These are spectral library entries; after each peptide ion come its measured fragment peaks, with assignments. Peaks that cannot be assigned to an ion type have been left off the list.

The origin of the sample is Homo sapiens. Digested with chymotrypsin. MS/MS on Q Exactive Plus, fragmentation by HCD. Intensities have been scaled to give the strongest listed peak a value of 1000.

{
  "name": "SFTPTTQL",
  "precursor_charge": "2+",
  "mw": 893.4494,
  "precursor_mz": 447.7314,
  "peak_list": [[101.071, 158, "imm(Q)"], [120.081, 483, "imm(F)"], [132.102, 391, "y1"], [207.112, 1000, "a2"], [235.107, 350, "b2"], [242.149, 136, "y2-H2O"], [243.133, 256, "y2-NH3"], [260.159, 50, "y2"], [318.144, 27, "b3-H2O"], [336.154, 125, "b3"], [344.179, 44, "y3-NH3"], [361.208, 33, "y3"], [401.204, 38, "internal TPTT"], [428.212, 51, "internal PTTQ"], [516.244, 60, "b5-H2O"], [542.282, 22, "y5-NH3"], [559.307, 74, "y5"], [617.289, 46, "b6-H2O"], [660.358, 62, "y6"], [745.348, 45, "b7-H2O"]]
}
Estimated confidence: secure

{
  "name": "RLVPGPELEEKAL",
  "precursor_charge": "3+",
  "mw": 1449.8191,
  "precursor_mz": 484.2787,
  "peak_list": [[102.055, 74, "imm(E)"], [129.112, 24, "a1"], [132.102, 109, "y1"], [155.081, 50, "internal PG"], [199.108, 61, "internal PE-CO"], [200.140, 21, "internal KA"], [203.139, 45, "y2"], [215.139, 41, "internal EL-CO"], [227.102, 147, "internal PE"], [240.134, 192, "internal EK-H2O"], [241.081, 31, "internal EE-H2O"], [243.132, 65, "internal EL"], [253.164, 28, "b2-NH3"], [258.144, 56, "internal EK"], [259.093, 29, "internal EE"], [270.192, 41, "b2"], [311.170, 20, "internal EKA-H2O"], [329.181, 44, "internal EKA"], [331.233, 98, "y3"], [340.188, 27, "internal PEL"], [341.265, 116, "a3"], [351.706, 24, "y6^2"], [369.260, 451, "b3"], [372.176, 20, "internal ELE"], [381.179, 55, "internal PGPE"], [442.265, 22, "y4-H2O"], [455.747, 58, "y8-H2O^2"], [458.225, 55, "internal EEKA"], [460.277, 99, "y4"], [464.753, 84, "y8^2"], [495.337, 95, "a5"], [523.334, 1000, "b5"], [541.789, 20, "y10^2"], [571.308, 125, "y5-H2O"], [589.319, 105, "y5"], [651.366, 28, "b12-H2O^2"], [702.404, 94, "y6"], [721.432, 88, "a7"], [749.429, 338, "b7"], [813.430, 57, "y7-H2O"], [831.436, 51, "y7"], [862.508, 23, "b8"]]
}
Estimated confidence: secure

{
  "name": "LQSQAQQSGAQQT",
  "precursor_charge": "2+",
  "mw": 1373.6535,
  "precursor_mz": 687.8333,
  "peak_list": [[101.071, 562, "imm(Q)"], [120.066, 176, "y1"], [129.066, 203, "internal GA"], [198.088, 85, "internal QS-H2O"], [200.103, 303, "internal QA"], [216.098, 418, "internal QS"], [225.124, 263, "b2-NH3"], [230.114, 1000, "y2-H2O"], [231.097, 670, "y2-NH3"], [242.150, 912, "b2"], [248.124, 591, "y2"], [257.125, 497, "internal QQ"], [287.135, 244, "internal SQA"], [311.172, 76, "b3-H2O"], [326.145, 149, "internal QSQ-H2O"], [328.163, 259, "internal QAQ"], [329.183, 208, "b3"], [344.157, 400, "internal QSQ"], [358.172, 382, "y3-H2O"], [359.154, 246, "y3-NH3"], [376.184, 121, "y3"], [415.194, 290, "internal QSQA"], [439.235, 155, "b4-H2O"], [440.217, 70, "b4-NH3"], [447.212, 81, "y4"], [457.238, 196, "b4"], [486.233, 156, "y5-H2O"], [510.268, 114, "b5-H2O"], [511.254, 93, "b5-NH3"], [528.279, 274, "b5"], [573.259, 185, "y6-H2O"], [574.249, 87, "y6-NH3"], [591.277, 149, "y6"], [638.321, 88, "b6-H2O"], [639.316, 139, "b6-NH3"], [656.339, 278, "b6"], [701.322, 96, "y7-H2O"], [719.332, 132, "y7"], [767.364, 112, "b7-NH3"], [784.397, 175, "b7"], [853.408, 84, "b8-H2O"], [854.401, 93, "b8-NH3"], [871.421, 127, "b8"], [910.441, 73, "b9-H2O"], [928.435, 120, "b9"], [981.465, 88, "b10-H2O"], [982.465, 88, "b10-NH3"], [999.483, 152, "b10"], [1110.518, 65, "b11-NH3"], [1127.529, 79, "b11"]]
}
Estimated confidence: secure

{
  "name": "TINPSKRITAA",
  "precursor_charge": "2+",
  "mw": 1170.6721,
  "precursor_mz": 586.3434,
  "peak_list": [[155.081, 30, "internal TA-H2O"], [161.092, 51, "y2"], [173.092, 37, "internal TA"], [184.109, 16, "internal NP-CO"], [185.092, 16, "internal PS"], [187.144, 1000, "a2"], [200.139, 17, "internal IN-CO"], [212.103, 28, "internal NP"], [215.139, 401, "b2"], [228.134, 41, "internal IN"], [262.139, 13, "y3"], [299.136, 12, "internal NPS"], [311.170, 27, "b3-H2O"], [329.181, 145, "b3"], [373.730, 22, "y7^2"], [390.725, 16, "b7-NH3^2"], [399.235, 18, "b7^2"], [422.255, 303, "y8^2"], [426.236, 16, "b4"], [470.273, 39, "y9-H2O^2"], [470.762, 115, "y9-NH3^2"], [479.276, 544, "y9^2"], [497.294, 15, "b9-H2O^2"], [506.302, 16, "b9^2"], [531.325, 50, "y5"], [535.817, 51, "y10^2"], [577.334, 35, "parent-H2O^2"], [659.420, 34, "y6"], [746.449, 92, "y7"], [780.431, 28, "b7-NH3"], [797.459, 19, "b7"], [826.478, 19, "y8-NH3"], [843.502, 729, "y8"], [939.534, 17, "y9-H2O"], [940.518, 84, "y9-NH3"], [957.544, 513, "y9"]]
}
Estimated confidence: secure

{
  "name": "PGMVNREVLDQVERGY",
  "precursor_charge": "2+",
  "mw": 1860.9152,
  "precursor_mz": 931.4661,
  "peak_list": [[101.071, 92, "imm(Q)"], [104.053, 38, "imm(M)"], [136.076, 129, "imm(Y)"], [155.081, 68, "b2"], [182.081, 71, "y1"], [286.125, 45, "b3"], [395.204, 239, "y3"], [524.254, 46, "y4"], [620.307, 37, "b11^2"], [623.314, 33, "y5"], [655.339, 76, "b6"], [673.341, 62, "y11-H2O^2"], [725.350, 38, "b13-H2O^2"], [730.853, 35, "y12-NH3^2"], [731.358, 46, "y12-NH3^2 isotope"], [733.365, 90, "y6-H2O"], [734.361, 95, "b13^2"], [751.373, 1000, "y6"], [784.377, 74, "b7"], [803.911, 59, "b14-NH3^2"], [812.415, 256, "b14^2"], [840.930, 48, "b15^2"], [841.429, 76, "b15^2 isotope"], [866.406, 115, "y7"], [883.447, 84, "b8"], [922.471, 183, "parent-H2O^2"], [922.953, 743, "parent-NH3^2"], [979.478, 85, "y8"], [996.520, 71, "b9"], [1078.546, 99, "y9"], [1094.538, 64, "b10-NH3"], [1111.555, 856, "b10"], [1207.584, 59, "y10"], [1208.582, 67, "y10 isotope"], [1239.614, 72, "b11"], [1338.685, 56, "b12"], [1467.705, 166, "b13"]]
}
Estimated confidence: secure